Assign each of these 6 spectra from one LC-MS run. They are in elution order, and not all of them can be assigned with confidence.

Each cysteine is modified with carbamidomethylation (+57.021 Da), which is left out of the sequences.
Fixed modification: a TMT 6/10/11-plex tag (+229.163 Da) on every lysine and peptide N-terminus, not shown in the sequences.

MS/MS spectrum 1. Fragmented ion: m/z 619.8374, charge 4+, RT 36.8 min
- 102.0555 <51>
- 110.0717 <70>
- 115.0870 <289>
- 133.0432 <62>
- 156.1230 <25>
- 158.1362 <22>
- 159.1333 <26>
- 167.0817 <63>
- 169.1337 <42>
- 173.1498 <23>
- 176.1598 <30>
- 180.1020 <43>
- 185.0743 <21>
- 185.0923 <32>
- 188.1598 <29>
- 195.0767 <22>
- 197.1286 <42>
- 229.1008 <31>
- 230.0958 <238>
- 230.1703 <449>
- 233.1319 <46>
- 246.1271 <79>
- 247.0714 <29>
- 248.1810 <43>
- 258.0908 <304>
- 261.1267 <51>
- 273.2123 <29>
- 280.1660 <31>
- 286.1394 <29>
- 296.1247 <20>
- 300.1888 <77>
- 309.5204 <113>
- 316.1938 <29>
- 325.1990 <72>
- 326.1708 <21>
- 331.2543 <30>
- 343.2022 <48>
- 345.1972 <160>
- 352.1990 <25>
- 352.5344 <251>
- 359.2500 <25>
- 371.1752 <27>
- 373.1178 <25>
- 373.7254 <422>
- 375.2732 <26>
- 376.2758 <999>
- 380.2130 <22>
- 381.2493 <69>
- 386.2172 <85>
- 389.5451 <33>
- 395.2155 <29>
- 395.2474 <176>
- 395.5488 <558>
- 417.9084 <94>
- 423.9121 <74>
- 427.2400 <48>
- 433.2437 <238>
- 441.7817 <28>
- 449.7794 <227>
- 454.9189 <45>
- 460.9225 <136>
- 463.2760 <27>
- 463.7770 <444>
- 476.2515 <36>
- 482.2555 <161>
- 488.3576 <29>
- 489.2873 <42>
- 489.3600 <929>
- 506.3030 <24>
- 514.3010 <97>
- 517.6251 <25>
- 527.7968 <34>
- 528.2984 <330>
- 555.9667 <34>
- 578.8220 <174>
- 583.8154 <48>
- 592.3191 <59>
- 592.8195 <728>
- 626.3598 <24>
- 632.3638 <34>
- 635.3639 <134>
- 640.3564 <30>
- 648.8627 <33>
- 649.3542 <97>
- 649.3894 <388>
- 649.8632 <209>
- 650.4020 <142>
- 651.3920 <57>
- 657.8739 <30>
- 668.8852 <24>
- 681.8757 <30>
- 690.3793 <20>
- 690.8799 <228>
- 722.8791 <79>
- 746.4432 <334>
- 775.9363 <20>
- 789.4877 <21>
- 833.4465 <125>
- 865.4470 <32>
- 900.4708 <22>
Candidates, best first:
#1 DSKHEELM[+15.9949]LGDPCLK picked at isotope +1 | very strong, 99%
Mods: oxidation on M8
Explained intensity: 67%
Protein: Bifunctional glutamate/proline--tRNA ligase (Eprs1, Q8CGC7)
Species: Mus musculus
Marked peaks: 376.2758 -> y1+ | 489.3600 -> y2+ | 649.3894 -> y3+ | 325.1990 -> y3++ | 746.4432 -> y4+ | 373.7254 -> y4++ | 345.1972 -> b1+ | 789.4877 -> b3+ | 395.2474 -> b3++ | 463.7770 -> b4++ | 309.5204 -> b4+++ | 528.2984 -> b5++ | 352.5344 -> b5+++ | 592.8195 -> b6++ | 395.5488 -> b6+++ | 433.2437 -> b7+++ | 722.8791 -> b8++ | 482.2555 -> b8+++ | 865.4470 -> b11++ | 359.2500 -> y1-NH3+ | 632.3638 -> y3-NH3+ | 583.8154 -> b6-H2O++ | 640.3564 -> b7-H2O++ | 230.0958 -> internal PC-CO | 233.1319 -> internal LM[+15.9949]-CO | 258.0908 -> internal PC | 261.1267 -> internal LM[+15.9949] | 286.1394 -> internal LGD | 371.1752 -> internal PCL | 373.1178 -> internal DPC | 102.0555 -> Imm-E | 110.0717 -> Imm-H | 133.0432 -> Imm-C(cam) | 230.1703 -> whole tag

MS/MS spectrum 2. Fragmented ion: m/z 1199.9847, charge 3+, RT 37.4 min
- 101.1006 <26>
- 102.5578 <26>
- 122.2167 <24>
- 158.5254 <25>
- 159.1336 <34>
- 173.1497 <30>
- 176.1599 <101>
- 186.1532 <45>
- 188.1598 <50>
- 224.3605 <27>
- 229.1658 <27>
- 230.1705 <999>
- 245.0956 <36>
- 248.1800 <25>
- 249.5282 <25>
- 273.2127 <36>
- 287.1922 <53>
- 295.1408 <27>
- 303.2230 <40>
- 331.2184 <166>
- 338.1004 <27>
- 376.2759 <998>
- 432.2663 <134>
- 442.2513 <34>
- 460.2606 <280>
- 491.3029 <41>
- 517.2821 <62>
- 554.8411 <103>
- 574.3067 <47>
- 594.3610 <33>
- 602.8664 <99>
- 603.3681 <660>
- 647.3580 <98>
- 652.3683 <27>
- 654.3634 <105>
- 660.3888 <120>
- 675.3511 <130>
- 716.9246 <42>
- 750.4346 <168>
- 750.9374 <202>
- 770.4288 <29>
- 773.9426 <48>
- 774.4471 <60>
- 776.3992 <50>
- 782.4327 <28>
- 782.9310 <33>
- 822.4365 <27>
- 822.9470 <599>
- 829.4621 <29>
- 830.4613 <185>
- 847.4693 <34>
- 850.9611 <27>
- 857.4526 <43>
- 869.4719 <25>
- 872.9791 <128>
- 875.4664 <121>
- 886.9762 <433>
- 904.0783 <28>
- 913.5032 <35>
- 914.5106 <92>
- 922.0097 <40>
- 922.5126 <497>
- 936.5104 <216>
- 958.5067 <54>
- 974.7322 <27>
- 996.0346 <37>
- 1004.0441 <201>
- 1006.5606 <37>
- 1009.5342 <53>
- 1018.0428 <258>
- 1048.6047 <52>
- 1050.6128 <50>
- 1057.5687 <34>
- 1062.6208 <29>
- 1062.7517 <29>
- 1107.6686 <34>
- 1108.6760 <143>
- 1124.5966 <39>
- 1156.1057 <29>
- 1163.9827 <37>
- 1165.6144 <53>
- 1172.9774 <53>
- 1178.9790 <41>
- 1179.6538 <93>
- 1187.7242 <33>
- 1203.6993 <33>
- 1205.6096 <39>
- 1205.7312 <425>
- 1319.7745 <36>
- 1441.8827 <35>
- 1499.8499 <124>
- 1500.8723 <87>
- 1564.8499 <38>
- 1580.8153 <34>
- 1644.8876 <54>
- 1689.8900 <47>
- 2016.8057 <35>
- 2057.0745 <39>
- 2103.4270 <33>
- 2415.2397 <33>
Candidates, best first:
#1 TEGGTTVTVKDD[-18.0106]QVYPM[+15.9949]NPPKYDK | moderate, 65%
#2 TEGGTTVTVKDD[-18.0106]QVYP[+15.9949]MNPPKYDK | very weak, 15%
#3 TEGGTTVTVKD[-18.0106]DQVYPM[+15.9949]NPPKYDK | very weak, 5%
These differ only in where the modification sits.
Protein: Myosin-1 (Myh1, Q5SX40)
Species: Mus musculus
Marked peaks (top candidate): 376.2759 -> y1+ | 491.3029 -> y2+ | 654.3634 -> y3+ | 1108.6760 -> y5+ | 554.8411 -> y5++ | 1205.7312 -> y6+ | 603.3681 -> y6++ | 1319.7745 -> y7+ | 660.3888 -> y7++ | 782.4327 -> y9++ | 913.5032 -> y11++ | 331.2184 -> b1+ | 460.2606 -> b2+ | 517.2821 -> b3+ | 574.3067 -> b4+ | 675.3511 -> b5+ | 776.3992 -> b6+ | 875.4664 -> b7+ | 716.9246 -> b10++ | 1644.8876 -> b12+ | 822.9470 -> b12++ | 886.9762 -> b13++ | 936.5104 -> b14++ | 1018.0428 -> b15++ | 1187.7242 -> y6-H2O+ | 594.3610 -> y6-H2O++ | 750.4346 -> y9-CH4SO++ | 442.2513 -> b2-H2O+ | 857.4526 -> b7-H2O+ | 958.5067 -> b8-H2O+ | 1057.5687 -> b9-H2O+ | 1009.5342 -> b15-NH3++ | 303.2230 -> a1+ | 432.2663 -> a2+ | 647.3580 -> a5+ | 847.4693 -> a7+ | 245.0956 -> internal PM[+15.9949] | 830.4613 -> internal PPKYD | 230.1705 -> whole tag | 750.9374 -> y9-CH4SO++ isotope | 782.9310 -> y9++ isotope

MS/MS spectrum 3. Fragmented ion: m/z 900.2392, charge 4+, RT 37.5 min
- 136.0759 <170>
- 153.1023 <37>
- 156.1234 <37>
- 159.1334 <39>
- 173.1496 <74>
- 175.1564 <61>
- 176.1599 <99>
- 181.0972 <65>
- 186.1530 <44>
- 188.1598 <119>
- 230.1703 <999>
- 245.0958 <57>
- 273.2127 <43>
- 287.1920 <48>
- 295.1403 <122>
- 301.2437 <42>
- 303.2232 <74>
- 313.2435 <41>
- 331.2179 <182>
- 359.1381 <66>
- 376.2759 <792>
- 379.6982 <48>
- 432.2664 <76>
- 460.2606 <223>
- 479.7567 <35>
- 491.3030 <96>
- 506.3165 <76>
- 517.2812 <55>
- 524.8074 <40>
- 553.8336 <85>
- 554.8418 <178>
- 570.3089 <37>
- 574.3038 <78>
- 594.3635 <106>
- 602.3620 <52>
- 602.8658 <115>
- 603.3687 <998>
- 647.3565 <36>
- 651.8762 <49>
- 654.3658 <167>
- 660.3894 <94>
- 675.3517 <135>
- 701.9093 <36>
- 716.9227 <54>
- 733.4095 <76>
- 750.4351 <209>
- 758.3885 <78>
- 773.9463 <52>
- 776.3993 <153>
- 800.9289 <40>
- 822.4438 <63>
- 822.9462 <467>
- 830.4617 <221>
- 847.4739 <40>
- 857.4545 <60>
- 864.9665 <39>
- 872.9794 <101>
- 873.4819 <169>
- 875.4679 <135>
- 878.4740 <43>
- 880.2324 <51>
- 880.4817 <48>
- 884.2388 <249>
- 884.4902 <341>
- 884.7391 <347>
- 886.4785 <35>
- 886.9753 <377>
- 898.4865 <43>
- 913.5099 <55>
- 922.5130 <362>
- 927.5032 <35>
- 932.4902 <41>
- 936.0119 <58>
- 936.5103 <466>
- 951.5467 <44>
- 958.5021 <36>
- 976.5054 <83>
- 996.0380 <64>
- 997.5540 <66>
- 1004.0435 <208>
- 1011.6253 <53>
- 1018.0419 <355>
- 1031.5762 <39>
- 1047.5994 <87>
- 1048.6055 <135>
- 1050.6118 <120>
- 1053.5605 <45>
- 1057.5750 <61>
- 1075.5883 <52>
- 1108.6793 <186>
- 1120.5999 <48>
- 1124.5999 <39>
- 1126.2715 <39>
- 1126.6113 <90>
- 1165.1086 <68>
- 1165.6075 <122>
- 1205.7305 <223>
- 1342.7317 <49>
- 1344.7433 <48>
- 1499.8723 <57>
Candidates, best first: no reliable match

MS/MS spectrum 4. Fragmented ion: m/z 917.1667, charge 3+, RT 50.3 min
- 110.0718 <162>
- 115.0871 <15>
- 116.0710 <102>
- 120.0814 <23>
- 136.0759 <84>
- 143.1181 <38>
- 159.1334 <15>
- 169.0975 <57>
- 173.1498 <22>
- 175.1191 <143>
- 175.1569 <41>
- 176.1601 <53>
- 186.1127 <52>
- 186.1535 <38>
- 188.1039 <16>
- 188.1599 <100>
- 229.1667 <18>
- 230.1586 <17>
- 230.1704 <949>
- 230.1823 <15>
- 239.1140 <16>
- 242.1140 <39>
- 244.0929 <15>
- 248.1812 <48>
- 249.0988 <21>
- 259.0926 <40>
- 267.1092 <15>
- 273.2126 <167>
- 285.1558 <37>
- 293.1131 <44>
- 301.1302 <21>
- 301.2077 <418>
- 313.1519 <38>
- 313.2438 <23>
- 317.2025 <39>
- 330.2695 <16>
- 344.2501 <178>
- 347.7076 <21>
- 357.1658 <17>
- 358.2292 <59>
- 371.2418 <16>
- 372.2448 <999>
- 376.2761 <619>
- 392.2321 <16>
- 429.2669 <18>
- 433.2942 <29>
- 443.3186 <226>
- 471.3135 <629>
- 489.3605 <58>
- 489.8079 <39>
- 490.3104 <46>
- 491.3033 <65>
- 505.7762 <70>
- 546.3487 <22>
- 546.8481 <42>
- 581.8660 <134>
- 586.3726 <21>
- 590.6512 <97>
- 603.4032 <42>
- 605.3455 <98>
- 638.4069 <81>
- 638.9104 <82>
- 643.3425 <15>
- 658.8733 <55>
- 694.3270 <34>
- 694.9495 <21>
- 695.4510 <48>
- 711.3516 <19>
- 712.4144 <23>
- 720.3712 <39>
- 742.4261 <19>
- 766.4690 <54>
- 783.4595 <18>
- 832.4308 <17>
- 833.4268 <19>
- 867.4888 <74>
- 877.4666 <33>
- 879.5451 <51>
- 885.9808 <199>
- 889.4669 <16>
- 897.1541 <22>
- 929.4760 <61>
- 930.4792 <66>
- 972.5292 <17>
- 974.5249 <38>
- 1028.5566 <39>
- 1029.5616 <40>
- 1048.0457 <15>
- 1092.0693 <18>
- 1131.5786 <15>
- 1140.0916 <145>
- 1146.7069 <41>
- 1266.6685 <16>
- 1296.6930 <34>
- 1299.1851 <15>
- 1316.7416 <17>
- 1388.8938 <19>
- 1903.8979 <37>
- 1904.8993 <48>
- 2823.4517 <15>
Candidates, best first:
#1 AAVPSGASTGIYEALE[+14.0157]LRDNDK | strong, 85%
Mods: methylation on E16
Explained intensity: 61%
Marked peaks: 376.2761 -> y1+ | 491.3033 -> y2+ | 605.3455 -> y3+ | 720.3712 -> y4+ | 1316.7416 -> y9+ | 658.8733 -> y9++ | 1048.0457 -> y17++ | 1140.0916 -> y19++ | 301.2077 -> b1+ | 372.2448 -> b2+ | 471.3135 -> b3+ | 712.4144 -> b6+ | 783.4595 -> b7+ | 1028.5566 -> b10+ | 972.5292 -> y6-NH3+ | 1131.5786 -> y19-NH3++ | 273.2126 -> a1+ | 344.2501 -> a2+ | 443.3186 -> a3+ | 242.1140 -> internal PSG | 293.1131 -> internal YE | 313.1519 -> internal PSGA | 136.0759 -> Imm-Y | 230.1704 -> whole tag | 1029.5616 -> b10+ isotope

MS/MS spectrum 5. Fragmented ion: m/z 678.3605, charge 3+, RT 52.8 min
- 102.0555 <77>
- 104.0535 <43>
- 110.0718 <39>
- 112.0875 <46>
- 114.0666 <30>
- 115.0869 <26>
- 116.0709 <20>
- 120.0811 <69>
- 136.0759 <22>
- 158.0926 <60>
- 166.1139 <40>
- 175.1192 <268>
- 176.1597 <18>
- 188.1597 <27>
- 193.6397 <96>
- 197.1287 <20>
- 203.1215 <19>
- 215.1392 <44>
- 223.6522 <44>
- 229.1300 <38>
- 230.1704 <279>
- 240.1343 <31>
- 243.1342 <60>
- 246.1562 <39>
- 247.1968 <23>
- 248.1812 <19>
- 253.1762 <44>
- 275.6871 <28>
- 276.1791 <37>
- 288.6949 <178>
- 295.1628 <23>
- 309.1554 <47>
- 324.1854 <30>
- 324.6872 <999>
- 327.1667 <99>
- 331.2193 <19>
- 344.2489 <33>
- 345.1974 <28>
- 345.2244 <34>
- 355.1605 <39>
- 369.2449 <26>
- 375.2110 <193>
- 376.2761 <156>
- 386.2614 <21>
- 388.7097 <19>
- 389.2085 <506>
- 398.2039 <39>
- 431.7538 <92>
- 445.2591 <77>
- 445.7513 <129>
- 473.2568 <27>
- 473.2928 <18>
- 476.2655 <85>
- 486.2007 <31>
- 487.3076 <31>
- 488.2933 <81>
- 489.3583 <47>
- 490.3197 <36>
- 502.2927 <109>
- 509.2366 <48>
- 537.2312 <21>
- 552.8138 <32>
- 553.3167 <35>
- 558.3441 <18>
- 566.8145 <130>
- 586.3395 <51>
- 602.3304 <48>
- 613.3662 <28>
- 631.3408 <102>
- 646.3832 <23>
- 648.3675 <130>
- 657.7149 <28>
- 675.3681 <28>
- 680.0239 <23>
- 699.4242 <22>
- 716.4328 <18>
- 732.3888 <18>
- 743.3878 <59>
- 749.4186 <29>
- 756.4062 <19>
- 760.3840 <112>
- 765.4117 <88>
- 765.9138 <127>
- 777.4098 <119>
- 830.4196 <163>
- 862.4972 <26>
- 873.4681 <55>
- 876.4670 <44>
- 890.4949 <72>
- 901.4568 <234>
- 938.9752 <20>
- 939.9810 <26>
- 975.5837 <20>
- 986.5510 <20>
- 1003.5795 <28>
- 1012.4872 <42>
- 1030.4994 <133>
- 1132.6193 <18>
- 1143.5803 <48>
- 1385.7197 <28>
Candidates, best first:
#1 RFDEILEASD[-18.0106]GIMVAR | strong, 85%
Mods: dehydration on D10
Explained intensity: 64%
Protein: Pyruvate kinase PKM (Pkm, P52480)
Species: Mus musculus
Marked peaks: 175.1192 -> y1+ | 246.1562 -> y2+ | 345.2244 -> y3+ | 476.2655 -> y4+ | 743.3878 -> y7+ | 830.4196 -> y8+ | 901.4568 -> y9+ | 1030.4994 -> y10+ | 1143.5803 -> y11+ | 1385.7197 -> y13+ | 193.6397 -> b1++ | 648.3675 -> b3+ | 324.6872 -> b3++ | 777.4098 -> b4+ | 389.2085 -> b4++ | 890.4949 -> b5+ | 445.7513 -> b5++ | 1003.5795 -> b6+ | 502.2927 -> b6++ | 1132.6193 -> b7+ | 566.8145 -> b7++ | 602.3304 -> b8++ | 158.0926 -> y1-NH3+ | 229.1300 -> y2-NH3+ | 1012.4872 -> y10-H2O+ | 631.3408 -> b3-NH3+ | 760.3840 -> b4-NH3+ | 873.4681 -> b5-NH3+ | 986.5510 -> b6-NH3+ | 749.4186 -> a4+ | 862.4972 -> a5+ | 975.5837 -> a6+ | 215.1392 -> internal EI-CO | 243.1342 -> internal EI | 355.1605 -> internal SD[-18.0106]GI | 102.0555 -> Imm-E | 104.0535 -> Imm-M | 112.0875 -> Imm-R-NH3 | 120.0811 -> Imm-F | 230.1704 -> whole tag

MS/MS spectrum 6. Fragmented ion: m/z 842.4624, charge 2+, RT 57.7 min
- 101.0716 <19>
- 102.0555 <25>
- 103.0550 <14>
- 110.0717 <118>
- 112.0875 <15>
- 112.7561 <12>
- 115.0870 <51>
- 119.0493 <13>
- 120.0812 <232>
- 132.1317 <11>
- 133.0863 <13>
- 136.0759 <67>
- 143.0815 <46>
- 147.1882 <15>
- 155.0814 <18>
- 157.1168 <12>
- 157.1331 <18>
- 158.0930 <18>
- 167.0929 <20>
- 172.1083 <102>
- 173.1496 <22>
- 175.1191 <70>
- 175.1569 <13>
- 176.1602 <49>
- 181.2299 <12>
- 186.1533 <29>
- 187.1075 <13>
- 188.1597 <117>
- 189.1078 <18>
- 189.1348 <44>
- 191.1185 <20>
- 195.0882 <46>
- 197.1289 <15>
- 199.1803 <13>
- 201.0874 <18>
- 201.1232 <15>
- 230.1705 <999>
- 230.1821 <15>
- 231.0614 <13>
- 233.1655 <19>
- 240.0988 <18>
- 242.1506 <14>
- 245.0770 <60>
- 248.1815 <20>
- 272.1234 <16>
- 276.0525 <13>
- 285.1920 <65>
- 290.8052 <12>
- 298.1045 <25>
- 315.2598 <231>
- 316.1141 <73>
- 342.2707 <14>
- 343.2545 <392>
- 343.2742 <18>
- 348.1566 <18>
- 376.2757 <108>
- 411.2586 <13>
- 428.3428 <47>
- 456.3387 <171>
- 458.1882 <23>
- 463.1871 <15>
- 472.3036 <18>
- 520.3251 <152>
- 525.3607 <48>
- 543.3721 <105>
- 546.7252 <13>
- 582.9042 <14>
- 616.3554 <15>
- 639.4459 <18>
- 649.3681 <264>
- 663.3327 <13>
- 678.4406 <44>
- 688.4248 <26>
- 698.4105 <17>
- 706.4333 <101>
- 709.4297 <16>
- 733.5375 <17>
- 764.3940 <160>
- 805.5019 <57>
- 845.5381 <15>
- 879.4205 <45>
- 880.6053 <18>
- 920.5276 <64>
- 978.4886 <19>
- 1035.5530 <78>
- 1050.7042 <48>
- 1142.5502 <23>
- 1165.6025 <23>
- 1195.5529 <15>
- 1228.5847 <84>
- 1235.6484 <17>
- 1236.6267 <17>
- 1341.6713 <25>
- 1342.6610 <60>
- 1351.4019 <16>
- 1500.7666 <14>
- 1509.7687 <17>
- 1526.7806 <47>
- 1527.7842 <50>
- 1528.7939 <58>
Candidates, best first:
#1 LLSYVDDEAFIR[+14.0157] | strong, 85%
Mods: methylation on R12
Explained intensity: 69%
Marked peaks: 189.1348 -> y1+ | 520.3251 -> y4+ | 649.3681 -> y5+ | 764.3940 -> y6+ | 879.4205 -> y7+ | 978.4886 -> y8+ | 1228.5847 -> y10+ | 1341.6713 -> y11+ | 343.2545 -> b1+ | 456.3387 -> b2+ | 543.3721 -> b3+ | 706.4333 -> b4+ | 805.5019 -> b5+ | 920.5276 -> b6+ | 1035.5530 -> b7+ | 172.1083 -> y1-NH3+ | 285.1920 -> y2-NH3+ | 525.3607 -> b3-H2O+ | 688.4248 -> b4-H2O+ | 315.2598 -> a1+ | 428.3428 -> a2+ | 678.4406 -> a4+ | 201.0874 -> internal EA | 201.1232 -> internal LS | 231.0614 -> internal DD | 245.0770 -> internal DE | 298.1045 -> internal DEA-H2O | 316.1141 -> internal DEA | 348.1566 -> internal EAF | 102.0555 -> Imm-E | 120.0812 -> Imm-F | 136.0759 -> Imm-Y | 230.1705 -> whole tag

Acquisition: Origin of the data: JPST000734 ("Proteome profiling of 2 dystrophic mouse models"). The sample under study is from Mus musculus. Experimental condition: strain: C57BL/6 background; material: tibialis anterior muscle; health: mixed: healthy and Duchenne muscular dystrophy models; time: 16 weeks of age; multiplexed genotypes: wild type, mdx, mdx52 (3 mice each); fraction: IEF fraction 59. The proteins had been digested by trypsin. MS2 spectra: HCD, acquired on Q Exactive.